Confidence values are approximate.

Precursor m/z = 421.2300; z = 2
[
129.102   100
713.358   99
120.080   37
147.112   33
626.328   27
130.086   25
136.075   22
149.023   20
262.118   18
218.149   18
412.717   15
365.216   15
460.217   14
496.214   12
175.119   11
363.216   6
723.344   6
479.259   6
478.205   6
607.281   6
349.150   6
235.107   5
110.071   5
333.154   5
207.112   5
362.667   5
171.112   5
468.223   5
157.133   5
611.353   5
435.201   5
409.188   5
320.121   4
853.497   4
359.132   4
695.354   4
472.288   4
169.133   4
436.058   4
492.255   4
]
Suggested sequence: KSFNFAK (very strong)
Modifications: none
Calculated monoisotopic mass: 840.4494 Da
Measured neutral mass: 840.445 Da
Fragment ions: 129.102 y1-H2O; 713.358 y6; 120.080 Imm-F; 147.112 y1; 626.328 y5; 130.086 y1-NH3; 262.118 int. FN; 218.149 y2; 412.717 precursor-NH3++; 365.216 y3; 460.217 b4-NH3; 496.214 int. SFNF; 479.259 y4; 607.281 b5-NH3; 349.150 int. SFN; 235.107 int. SF; 333.154 int. NFA; 207.112 int. SF-CO; 409.188 int. FNF; 695.354 b6

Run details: The sample was obtained from Homo sapiens. Fragmentation: HCD.